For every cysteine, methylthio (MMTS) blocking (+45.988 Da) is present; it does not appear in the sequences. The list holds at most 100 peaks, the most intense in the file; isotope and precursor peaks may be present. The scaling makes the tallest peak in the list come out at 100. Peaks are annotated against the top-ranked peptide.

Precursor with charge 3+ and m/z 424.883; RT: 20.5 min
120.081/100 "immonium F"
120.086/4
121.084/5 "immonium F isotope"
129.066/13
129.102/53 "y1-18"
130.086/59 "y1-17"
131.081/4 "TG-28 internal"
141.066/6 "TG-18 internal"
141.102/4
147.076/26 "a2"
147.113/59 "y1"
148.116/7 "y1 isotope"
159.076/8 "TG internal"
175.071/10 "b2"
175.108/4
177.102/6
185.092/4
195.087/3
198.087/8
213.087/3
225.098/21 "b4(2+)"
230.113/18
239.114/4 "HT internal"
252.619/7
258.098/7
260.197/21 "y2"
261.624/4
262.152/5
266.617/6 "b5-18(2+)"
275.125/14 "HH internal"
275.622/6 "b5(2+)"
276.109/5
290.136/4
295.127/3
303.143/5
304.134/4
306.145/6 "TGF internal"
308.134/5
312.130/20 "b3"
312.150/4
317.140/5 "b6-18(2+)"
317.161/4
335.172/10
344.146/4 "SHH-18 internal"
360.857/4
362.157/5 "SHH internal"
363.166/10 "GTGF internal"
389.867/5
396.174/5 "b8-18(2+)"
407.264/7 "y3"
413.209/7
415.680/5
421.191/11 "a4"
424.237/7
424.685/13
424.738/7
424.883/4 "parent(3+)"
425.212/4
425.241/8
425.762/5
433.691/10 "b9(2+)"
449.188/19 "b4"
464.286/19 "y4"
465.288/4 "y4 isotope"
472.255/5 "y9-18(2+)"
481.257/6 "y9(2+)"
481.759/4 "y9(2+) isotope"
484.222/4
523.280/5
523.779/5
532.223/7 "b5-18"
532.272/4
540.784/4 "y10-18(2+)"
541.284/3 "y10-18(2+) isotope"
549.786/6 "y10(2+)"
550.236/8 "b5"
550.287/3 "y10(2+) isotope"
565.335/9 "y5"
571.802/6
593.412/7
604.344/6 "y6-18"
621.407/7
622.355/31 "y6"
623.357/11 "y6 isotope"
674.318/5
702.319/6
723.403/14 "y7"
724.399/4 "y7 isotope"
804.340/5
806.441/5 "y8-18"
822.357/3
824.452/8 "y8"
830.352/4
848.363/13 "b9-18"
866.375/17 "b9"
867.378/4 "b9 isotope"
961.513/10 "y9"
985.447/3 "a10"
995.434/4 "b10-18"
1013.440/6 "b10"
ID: SSHHTTGTGFIK
Estimated probability: 99%
Competing matches: none found
Chemical formula: C55H85N17O18; Order taken from the database: none

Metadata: The origin of the sample is Marchantia polymorpha. The sample was digested using trypsin. Note that the data were acquired on Orbitrap Exploris 480 with HCD fragmentation.